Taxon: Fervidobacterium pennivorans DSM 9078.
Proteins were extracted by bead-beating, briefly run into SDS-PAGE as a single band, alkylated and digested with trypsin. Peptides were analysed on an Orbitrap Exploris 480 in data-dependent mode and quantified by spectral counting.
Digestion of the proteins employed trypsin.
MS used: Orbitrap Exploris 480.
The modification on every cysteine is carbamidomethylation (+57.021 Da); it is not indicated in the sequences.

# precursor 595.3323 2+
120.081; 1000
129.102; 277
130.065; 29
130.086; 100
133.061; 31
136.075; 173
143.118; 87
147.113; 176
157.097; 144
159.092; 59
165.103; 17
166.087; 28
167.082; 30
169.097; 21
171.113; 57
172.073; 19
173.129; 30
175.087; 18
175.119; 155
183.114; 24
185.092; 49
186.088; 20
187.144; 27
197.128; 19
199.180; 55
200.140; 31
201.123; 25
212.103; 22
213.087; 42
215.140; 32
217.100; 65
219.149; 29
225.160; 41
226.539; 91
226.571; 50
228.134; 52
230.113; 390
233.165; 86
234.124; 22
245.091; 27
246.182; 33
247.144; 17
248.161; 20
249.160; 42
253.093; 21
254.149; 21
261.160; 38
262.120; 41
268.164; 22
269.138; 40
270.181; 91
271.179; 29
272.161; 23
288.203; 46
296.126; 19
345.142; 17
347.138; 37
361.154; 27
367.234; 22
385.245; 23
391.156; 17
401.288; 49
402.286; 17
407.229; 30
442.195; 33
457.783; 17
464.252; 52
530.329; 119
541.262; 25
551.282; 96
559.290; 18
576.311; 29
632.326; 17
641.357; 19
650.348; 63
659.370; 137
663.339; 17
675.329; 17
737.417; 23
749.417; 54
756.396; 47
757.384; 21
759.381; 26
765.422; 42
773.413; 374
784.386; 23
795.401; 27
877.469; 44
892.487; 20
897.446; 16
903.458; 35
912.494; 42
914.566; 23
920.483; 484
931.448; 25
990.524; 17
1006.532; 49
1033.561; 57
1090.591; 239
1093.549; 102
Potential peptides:
* VGLFNEELIR (prob. 99%)
Modified residues: none; Elemental formula: C54H88N14O16; Calculated monoisotopic mass: 1188.6503 Da; Precursor mass error: -0.2 ppm; Bonds covered: 9 of 9; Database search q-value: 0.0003; Protein: Glycosyl transferase (Ferpe_0735, H9UBG2); Residues: 177-186; Taxon: Fervidobacterium pennivorans; Neutral mass: 1188.650 Da
Fragment annotation: 120.081 is imm(F); 129.102 is a2; 143.118 is internal GL-CO; 157.097 is b2; 171.113 is internal GL; 175.119 is y1; 233.165 is internal LF-CO; 234.124 is internal FN-CO; 261.160 is internal LF; 262.120 is internal FN; 270.181 is b3; 271.179 is y2-NH3; 288.203 is y2; 401.288 is y3; 530.329 is y4; 641.357 is y5-H2O; 659.370 is y5; 756.396 is y6-NH3; 773.413 is y6; 903.458 is y7-NH3; 920.483 is y7; 1033.561 is y8; 1090.591 is y9